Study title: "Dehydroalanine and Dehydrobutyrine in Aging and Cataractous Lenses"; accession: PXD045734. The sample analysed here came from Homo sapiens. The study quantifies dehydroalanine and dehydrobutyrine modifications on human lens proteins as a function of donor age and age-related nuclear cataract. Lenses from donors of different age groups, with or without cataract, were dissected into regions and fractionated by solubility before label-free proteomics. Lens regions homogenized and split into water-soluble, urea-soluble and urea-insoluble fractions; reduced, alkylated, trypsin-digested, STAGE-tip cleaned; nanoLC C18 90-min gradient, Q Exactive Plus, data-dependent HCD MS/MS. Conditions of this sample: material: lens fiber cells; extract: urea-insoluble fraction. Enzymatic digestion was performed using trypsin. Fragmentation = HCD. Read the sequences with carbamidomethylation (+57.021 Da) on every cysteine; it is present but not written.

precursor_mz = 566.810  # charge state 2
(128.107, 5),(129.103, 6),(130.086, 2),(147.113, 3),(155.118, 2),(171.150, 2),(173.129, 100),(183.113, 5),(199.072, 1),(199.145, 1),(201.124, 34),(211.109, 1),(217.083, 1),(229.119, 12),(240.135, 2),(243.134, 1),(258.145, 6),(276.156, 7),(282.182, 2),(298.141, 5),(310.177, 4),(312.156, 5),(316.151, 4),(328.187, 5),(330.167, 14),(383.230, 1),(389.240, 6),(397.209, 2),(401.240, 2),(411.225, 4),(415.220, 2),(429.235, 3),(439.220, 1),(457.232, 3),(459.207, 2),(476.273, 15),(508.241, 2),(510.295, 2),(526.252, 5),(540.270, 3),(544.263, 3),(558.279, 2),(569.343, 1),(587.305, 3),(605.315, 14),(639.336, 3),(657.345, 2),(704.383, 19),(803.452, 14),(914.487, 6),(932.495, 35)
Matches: {"TVEVVESIEK": 0.99}
Mods: none | Molecular formula: C49H85N11O19 | Calculated mass: 1131.6023 Da | Intensity explained: 92% | Backbone bonds with an ion: 8 of 9 | Protein match: Filensin (BFSP1, Q12934) | Protein positions: 621-630 | Observed mass: 1131.605 Da | Residues the ladder does not order: T1-V2
Assignments:
(128.107, 5) "?",(129.103, 6) "y1-H2O",(130.086, 2) "y1-NH3",(147.113, 3) "y1",(155.118, 2) "?",(171.150, 2) "int VV-CO",(173.129, 100) "a2",(183.113, 5) "b2-H2O",(199.072, 1) "int ES-H2O",(199.145, 1) "int VV",(201.124, 34) "b2",(211.109, 1) "int VE-H2O",(217.083, 1) "int ES",(229.119, 12) "int VE",(240.135, 2) "?",(243.134, 1) "int IE",(258.145, 6) "y2-H2O",(276.156, 7) "y2",(282.182, 2) "?",(298.141, 5) "int VES-H2O",(310.177, 4) "int VEV-H2O",(312.156, 5) "b3-H2O",(316.151, 4) "int VES",(328.187, 5) "int VEV",(330.167, 14) "b3",(383.230, 1) "?",(389.240, 6) "y3",(397.209, 2) "?",(401.240, 2) "a4",(411.225, 4) "b4-H2O",(415.220, 2) "int VVES",(429.235, 3) "b4",(439.220, 1) "?",(457.232, 3) "int EVVE",(459.207, 2) "int ESIE",(476.273, 15) "y4",(508.241, 2) "?",(510.295, 2) "b5-H2O",(526.252, 5) "?",(540.270, 3) "?",(544.263, 3) "?",(558.279, 2) "?",(569.343, 1) "?",(587.305, 3) "y5-H2O",(605.315, 14) "y5",(639.336, 3) "b6-H2O",(657.345, 2) "b6",(704.383, 19) "y6",(803.452, 14) "y7",(914.487, 6) "y8-H2O",(932.495, 35) "y8"